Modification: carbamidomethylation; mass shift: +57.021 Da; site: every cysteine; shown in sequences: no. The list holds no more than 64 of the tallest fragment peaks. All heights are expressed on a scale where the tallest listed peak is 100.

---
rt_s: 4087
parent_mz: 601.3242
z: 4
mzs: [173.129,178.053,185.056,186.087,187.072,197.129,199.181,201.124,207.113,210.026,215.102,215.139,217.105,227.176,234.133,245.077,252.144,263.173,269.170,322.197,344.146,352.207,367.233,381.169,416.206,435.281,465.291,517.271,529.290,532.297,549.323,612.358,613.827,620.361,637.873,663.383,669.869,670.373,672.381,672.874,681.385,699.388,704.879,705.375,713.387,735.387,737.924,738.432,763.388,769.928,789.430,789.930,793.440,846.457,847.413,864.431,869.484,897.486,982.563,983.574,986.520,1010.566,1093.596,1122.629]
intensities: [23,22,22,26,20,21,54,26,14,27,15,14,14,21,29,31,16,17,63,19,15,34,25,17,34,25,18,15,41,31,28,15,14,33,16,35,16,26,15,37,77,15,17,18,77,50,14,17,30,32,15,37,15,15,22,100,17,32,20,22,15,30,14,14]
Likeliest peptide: K[+8.0142]GQLNADEISLR[+10.0083]PAQSFLM[+15.9949]NK[+8.0142]
Confidence in the match: secure
Next best: none close
Modified residues: a heavy SILAC label on K1, a heavy SILAC label on R12, oxidation on M19 and a heavy SILAC label on K21; Precursor mass error: +1.8 ppm; Explained intensity: 51%; Bonds covered: 12 of 20; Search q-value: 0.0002; Precursor neutral mass: 2401.268 Da; Order taken from the database: K1-Q3, L11-Q15, S16-F17, N20-K21
Annotation: y2 (269.170), y3 (416.206), y4 (529.290), y6 (763.388), y11^2+ (669.869), y12^2+ (713.387), y13^2+ (769.928), b3 (322.197), b4 (435.281), b5 (549.323), b6 (620.361), b7 (735.387), b8 (864.431), y2-NH3 (252.144), y3-CH4SO (352.207), y4-CH4SO (465.291), y5-CH4SO (612.358), y6-CH4SO (699.388), y11-CH4SO^2+ (637.873), y12-CH4SO^2+ (681.385), y12-NH3^2+ (704.879), y13-CH4SO^2+ (737.924), b5-NH3 (532.297), internal-SLR[+10.0083] (367.233), y12-NH3^2+ 13C (705.375), y13-CH4SO^2+ 13C (738.432)

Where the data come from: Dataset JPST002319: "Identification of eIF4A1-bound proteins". Sample from Homo sapiens. Sample conditions: strain: HEK293; material: cells; extract: streptavidin pulldown; silac mix: light naive cells vs heavy SBP-tagged eIF4A1-expressing cells. Proteolysis was carried out with trypsin. Instrument: Q Exactive.